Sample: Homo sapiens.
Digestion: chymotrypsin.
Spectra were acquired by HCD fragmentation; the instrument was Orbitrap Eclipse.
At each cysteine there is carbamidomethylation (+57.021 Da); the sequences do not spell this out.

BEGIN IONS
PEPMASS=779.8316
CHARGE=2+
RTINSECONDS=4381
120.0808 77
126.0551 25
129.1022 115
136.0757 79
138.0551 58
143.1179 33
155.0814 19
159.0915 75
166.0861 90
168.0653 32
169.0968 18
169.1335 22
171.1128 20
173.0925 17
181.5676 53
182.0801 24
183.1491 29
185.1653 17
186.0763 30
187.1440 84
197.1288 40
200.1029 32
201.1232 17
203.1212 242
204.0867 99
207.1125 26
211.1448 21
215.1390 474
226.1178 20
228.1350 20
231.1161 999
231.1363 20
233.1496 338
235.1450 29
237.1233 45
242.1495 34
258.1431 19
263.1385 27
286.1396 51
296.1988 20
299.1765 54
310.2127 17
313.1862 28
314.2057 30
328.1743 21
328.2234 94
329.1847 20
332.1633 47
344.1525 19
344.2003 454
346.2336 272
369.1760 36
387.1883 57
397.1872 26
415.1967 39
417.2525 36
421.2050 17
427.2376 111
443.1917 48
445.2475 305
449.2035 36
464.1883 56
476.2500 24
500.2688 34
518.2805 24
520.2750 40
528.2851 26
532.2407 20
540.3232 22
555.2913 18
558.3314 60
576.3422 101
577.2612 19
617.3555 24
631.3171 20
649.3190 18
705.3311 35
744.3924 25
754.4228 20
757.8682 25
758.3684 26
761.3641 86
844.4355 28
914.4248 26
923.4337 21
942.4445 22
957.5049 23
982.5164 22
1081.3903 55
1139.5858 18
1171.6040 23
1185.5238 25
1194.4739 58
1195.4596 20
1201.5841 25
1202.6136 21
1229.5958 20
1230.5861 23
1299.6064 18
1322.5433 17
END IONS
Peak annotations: 166.09 is y1; 237.12 is y2; 1081.39 is b9; 1194.47 is b10; 1322.54 is b11; 923.43 is y8-18; 120.08 is immonium F; 159.09 is immonium W
Ranking:
#1 DSDWNPHNDIQAF (prob. 90%)
Formula: C68H91N19O24; Monoisotopic mass: 1557.6484 Da; Mass error: +0.1 ppm; Explained intensity: 7%; Bond coverage: 4 of 12; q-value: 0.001; Neutral mass: 1557.649 Da; Residues the ladder does not order: D1-D9